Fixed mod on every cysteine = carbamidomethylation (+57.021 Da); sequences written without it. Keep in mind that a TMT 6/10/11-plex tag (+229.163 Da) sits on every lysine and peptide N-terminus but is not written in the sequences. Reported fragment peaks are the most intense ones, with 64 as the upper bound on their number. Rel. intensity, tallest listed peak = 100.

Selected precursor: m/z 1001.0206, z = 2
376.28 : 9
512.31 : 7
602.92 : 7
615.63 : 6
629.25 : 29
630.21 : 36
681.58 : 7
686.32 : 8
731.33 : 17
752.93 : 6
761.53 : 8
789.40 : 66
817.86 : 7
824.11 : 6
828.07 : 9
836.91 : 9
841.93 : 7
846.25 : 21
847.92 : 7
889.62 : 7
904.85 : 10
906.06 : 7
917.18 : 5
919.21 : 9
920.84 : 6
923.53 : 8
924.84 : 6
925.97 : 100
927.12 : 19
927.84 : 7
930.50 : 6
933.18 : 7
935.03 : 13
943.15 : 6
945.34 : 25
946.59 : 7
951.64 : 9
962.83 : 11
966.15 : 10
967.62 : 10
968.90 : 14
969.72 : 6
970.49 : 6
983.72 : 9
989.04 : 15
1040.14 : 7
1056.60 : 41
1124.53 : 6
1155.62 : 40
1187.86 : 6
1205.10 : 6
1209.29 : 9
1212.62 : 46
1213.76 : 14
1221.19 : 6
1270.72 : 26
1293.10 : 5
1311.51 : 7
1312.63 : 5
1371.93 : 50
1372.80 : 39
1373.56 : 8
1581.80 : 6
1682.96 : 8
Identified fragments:
512.31,b3-H2O
629.25,b4
630.21,y5
731.33,y6
761.53,a5
789.40,b5
846.25,y7
945.34,y8
1056.60,b8
1155.62,b9
1212.62,y11
1213.76,y11 iso1
1270.72,b10
1371.93,b11
1581.80,b13
1682.96,b14
Candidate peptides:
- VNSVCPGLVDTPLTWN (0.99)
Theoretical neutral mass: 2000.0240 Da
Mass error: +1.3 ppm
Explained intensity: 47%
Bonds covered: 8 of 15
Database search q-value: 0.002
Protein match: Oxidoreductase (PAPYR_10855, A0ABQ8U529)
Organism: Paratrimastix pyriformis

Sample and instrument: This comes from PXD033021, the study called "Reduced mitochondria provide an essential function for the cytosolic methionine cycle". Origin (species): Paratrimastix pyriformis. Recorded for this sample: material: cells; tmt channels: differential centrifugation subcellular fractions (LOPIT). Digested with trypsin. Data were collected with CID fragmentation on Orbitrap Fusion. Fragment masses are of low resolution, good to about 0.5 m/z.